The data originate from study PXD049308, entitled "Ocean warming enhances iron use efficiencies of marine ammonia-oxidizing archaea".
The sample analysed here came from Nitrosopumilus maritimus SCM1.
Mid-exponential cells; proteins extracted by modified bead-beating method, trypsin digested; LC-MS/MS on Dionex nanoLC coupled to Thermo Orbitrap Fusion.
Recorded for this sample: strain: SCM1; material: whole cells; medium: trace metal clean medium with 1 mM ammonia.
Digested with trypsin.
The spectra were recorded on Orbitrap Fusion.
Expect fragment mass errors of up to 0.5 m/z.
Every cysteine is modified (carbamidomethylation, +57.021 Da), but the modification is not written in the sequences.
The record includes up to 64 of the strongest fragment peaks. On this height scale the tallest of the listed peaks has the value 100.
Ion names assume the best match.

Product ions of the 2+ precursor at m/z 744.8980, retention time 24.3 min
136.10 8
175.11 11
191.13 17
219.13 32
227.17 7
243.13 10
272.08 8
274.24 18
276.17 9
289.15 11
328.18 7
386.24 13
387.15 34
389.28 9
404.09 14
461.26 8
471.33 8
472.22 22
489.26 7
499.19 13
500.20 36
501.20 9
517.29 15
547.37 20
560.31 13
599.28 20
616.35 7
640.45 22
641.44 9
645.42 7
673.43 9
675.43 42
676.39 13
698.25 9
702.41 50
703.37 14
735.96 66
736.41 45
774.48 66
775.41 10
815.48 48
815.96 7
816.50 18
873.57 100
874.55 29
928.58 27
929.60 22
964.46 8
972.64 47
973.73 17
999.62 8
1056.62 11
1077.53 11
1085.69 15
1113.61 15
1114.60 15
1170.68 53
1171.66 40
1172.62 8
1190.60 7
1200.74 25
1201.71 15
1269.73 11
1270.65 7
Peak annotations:
* 175.11 = y1
* 272.08 = b2-NH3
* 276.17 = y2
* 289.15 = b2
* 386.24 = b3-H2O
* 387.15 = b3-NH3
* 389.28 = y3
* 404.09 = b3
* 489.26 = a4
* 499.19 = b4-H2O
* 500.20 = b4-NH3
* 501.20 = b4-NH3 M+1
* 517.29 = b4
* 547.37 = y5
* 599.28 = b5-NH3
* 616.35 = b5
* 675.43 = y6
* 676.39 = y6 M+1
* 735.96 = precursor-H2O++
* 774.48 = y7
* 775.41 = y7 M+1
* 873.57 = y8
* 874.55 = y8 M+1
* 972.64 = y9
* 973.73 = y9 M+1
* 999.62 = b9
* 1085.69 = y10
* 1200.74 = y11
* 1201.71 = y11 M+1
Leading candidate: QCDLVVVQGTITR
Probability: 0.99
Chemical formula: C62H109N19O21S | Calculated mass: 1487.7766 Da | Intensity explained: 53% | Bonds covered: 11 of 12 | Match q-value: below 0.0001 | Protein match: NADH-quinone oxidoreductase, B subunit (Nmar_0277, A9A345) | Location: 80-92 | Species: Nitrosopumilus maritimus | Measured neutral mass: 1487.781 Da | Residues the ladder does not order: Q1-C2